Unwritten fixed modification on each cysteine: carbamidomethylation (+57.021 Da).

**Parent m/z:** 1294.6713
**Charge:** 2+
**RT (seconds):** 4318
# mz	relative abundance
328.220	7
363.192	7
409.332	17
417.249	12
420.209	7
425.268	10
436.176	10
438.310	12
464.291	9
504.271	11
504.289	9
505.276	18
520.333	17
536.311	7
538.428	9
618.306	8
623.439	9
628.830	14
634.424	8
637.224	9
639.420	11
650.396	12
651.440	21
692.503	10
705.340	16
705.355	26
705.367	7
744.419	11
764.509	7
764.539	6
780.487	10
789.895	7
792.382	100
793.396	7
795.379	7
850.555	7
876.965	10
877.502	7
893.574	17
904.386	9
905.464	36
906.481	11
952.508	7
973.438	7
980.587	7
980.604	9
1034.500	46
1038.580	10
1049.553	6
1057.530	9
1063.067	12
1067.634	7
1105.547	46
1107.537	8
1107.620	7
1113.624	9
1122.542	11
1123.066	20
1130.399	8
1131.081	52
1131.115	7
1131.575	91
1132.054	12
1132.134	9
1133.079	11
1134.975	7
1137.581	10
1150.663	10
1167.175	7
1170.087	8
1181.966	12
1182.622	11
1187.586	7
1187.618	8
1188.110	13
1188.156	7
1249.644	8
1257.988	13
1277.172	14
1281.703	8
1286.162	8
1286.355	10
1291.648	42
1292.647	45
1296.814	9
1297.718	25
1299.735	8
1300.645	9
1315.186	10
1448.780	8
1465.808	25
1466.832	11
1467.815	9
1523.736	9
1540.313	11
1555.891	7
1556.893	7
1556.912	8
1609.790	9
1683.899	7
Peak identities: b3 328.220 | y3 417.249 | b4 425.268 | y4 504.271 | b6 651.440 | y6 705.355 | b7 764.539 | y7 792.382 | b8 893.574 | y8 905.464 | b9 980.604 | y9 1034.500 | b10 1067.634 | y10 1105.547 | y21^2 1131.081 | y21^2 M+1 1131.575 | b11-H2O 1150.663 | y11-NH3 1187.586 | y22^2 1187.618 | y22^2 M+1 1188.110 | parent-NH3^2 1286.162 | y12 1291.648 | y12 M+1 1292.647 | b12 1297.718 | b14-H2O 1465.808 | b16 1683.899
Candidates, best first:
#1 TLLPLLLESSTESVAEISSNSLER (prob. 99%)
Molecular formula: C111H190N28O42
Precursor error: -12.0 ppm
Explained intensity: 49%
Bonds covered: 16 of 23
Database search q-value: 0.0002
Protein match: E3 ubiquitin-protein ligase UBR4 (UBR4, Q5T4S7)
Protein's organism: Homo sapiens
Order not fixed by the main ion series: T1-L2, T11-E12, S13-V14, S19-N20, L22-R24

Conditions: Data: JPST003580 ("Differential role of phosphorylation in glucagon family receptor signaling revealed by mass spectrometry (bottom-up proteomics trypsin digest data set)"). Sample organism: Homo sapiens. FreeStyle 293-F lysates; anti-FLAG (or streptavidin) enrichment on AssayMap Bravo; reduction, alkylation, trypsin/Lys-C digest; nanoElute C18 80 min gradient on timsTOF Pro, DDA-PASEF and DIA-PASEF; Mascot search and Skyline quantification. Recorded for this sample: strain: FreeStyle 293-F; material: cells; treatment: vehicle (DMSO); time: 10 min. Protein digestion was performed with trypsin.